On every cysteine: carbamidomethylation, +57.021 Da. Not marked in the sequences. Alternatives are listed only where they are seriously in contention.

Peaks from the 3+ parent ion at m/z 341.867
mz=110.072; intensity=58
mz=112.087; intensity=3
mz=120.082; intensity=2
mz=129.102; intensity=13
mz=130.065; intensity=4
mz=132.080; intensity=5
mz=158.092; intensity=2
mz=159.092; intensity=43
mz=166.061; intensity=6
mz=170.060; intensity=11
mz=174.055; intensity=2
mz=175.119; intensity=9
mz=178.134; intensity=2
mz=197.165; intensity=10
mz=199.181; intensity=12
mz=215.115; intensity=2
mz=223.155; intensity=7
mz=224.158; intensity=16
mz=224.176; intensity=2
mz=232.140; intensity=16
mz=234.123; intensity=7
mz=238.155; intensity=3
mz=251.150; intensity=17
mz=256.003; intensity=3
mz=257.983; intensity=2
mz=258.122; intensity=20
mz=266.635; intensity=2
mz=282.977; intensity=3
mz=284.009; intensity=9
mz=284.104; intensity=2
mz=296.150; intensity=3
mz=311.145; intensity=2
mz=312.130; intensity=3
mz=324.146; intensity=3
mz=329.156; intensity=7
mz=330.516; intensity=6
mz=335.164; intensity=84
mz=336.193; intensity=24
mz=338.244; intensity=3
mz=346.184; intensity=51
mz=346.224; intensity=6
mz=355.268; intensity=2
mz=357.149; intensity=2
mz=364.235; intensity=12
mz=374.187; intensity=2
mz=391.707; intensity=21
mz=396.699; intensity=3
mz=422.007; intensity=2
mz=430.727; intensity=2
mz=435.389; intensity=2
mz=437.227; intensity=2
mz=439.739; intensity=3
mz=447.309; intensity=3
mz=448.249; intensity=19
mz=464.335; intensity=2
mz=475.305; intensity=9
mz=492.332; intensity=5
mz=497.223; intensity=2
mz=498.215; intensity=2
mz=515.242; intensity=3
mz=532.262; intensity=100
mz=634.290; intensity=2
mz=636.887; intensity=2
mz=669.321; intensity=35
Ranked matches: {"KLLHWNGR": 0.99}
Modifications: none
Formula: C47H74N16O10
Calculated monoisotopic mass: 1022.5774 Da
Bond coverage: 7 of 7
Peaks accounted for: 110.072 immonium H; 112.087 immonium R-NH3; 158.092 y1-NH3; 159.092 immonium W; 175.119 y1; 215.115 y2-NH3; 223.155 LH-CO internal; 224.176 b2-H2O; 232.140 y2; 238.155 b4-NH3++; 251.150 LH internal; 258.122 y4-NH3++; 266.635 y4++; 296.150 HW-CO internal; 324.146 HW internal; 329.156 y3-NH3; 335.164 y5++; 336.193 p-NH3+++; 338.244 b3-NH3; 346.184 y3; 355.268 b3; 364.235 LLH internal; 391.707 y6++; 437.227 LHW internal; 439.739 y7-NH3++; 448.249 y7++; 464.335 a4; 475.305 b4-NH3; 492.332 b4; 515.242 y4-NH3; 532.262 y4; 669.321 y5

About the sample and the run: Derived from Homo sapiens. Fragment ions were generated by HCD.